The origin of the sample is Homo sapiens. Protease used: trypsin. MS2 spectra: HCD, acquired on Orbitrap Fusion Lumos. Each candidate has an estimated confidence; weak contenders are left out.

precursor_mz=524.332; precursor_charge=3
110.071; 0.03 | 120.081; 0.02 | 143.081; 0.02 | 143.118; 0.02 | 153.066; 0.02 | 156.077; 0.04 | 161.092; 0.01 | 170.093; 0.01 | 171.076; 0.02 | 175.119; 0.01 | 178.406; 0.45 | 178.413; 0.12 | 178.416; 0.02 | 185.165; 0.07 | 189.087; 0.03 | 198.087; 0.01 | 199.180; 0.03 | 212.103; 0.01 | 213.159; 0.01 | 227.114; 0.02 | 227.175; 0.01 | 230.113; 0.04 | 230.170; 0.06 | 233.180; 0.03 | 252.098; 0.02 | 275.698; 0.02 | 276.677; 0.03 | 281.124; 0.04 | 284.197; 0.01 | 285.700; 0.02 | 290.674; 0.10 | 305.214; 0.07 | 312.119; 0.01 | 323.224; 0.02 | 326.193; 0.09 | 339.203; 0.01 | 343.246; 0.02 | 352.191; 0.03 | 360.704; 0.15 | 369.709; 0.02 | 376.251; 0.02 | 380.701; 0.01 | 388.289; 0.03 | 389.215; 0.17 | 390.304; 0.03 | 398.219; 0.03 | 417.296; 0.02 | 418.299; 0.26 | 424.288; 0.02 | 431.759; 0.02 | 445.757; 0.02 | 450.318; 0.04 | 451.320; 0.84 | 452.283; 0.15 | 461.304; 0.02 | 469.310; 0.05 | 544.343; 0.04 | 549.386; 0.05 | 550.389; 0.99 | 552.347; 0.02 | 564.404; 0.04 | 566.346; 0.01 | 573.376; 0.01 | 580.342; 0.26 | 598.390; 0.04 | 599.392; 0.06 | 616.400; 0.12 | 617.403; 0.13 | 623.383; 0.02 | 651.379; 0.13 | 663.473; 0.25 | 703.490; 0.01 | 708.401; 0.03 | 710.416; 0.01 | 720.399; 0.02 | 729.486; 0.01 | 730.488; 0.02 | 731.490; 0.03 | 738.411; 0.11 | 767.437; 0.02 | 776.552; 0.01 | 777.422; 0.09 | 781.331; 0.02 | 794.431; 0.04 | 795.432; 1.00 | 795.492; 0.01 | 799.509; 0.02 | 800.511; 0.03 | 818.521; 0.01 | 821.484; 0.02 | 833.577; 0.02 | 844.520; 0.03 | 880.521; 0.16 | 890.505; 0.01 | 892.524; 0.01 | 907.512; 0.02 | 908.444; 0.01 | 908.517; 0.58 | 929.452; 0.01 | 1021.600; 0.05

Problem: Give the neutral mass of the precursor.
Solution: Mass (neutral) 1569.974 Da, computed as (m/z − 1.00728) × 3.

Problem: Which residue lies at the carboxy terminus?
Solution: Lysine (K).

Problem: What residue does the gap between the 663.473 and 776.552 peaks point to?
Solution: A residue mass of 113.084, that of leucine or isoleucine (L/I), matches the observed gap of 113.079.

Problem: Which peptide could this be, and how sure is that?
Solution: (+304.21)-FQASGLIVK(+304.21)
Assignment confidence: confident

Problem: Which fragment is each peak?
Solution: {"immonium F": 120.081, "internal IV-CO": 185.165, "internal LI-CO": 199.180, "internal IV": 213.159, "internal LI": 227.175, "y2++": 275.698, "internal GLI": 284.197, "tag ion": 305.214, "y5++": 417.296, "a1+": 424.288, "y1+": 451.320, "b1+": 452.283, "y2+": 550.389, "a2+": 552.347, "b2+": 580.342, "a3+": 623.383, "b3+": 651.379, "y3+": 663.473, "a4+": 710.416, "b4-H2O+": 720.399, "b4+": 738.411, "a5+": 767.437, "y4+": 776.552, "b5-H2O+": 777.422, "b5+": 795.432, "y5+": 833.577, "a6+": 880.521, "b6-H2O+": 890.505, "b6+": 908.517, "b7+": 1021.600}

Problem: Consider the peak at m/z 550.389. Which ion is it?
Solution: Identity of m/z 550.389: y2+ - the last 2 residues (VK), charge 1+.

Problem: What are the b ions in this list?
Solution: b1, b2, b3, b4, b5, b6 and b7.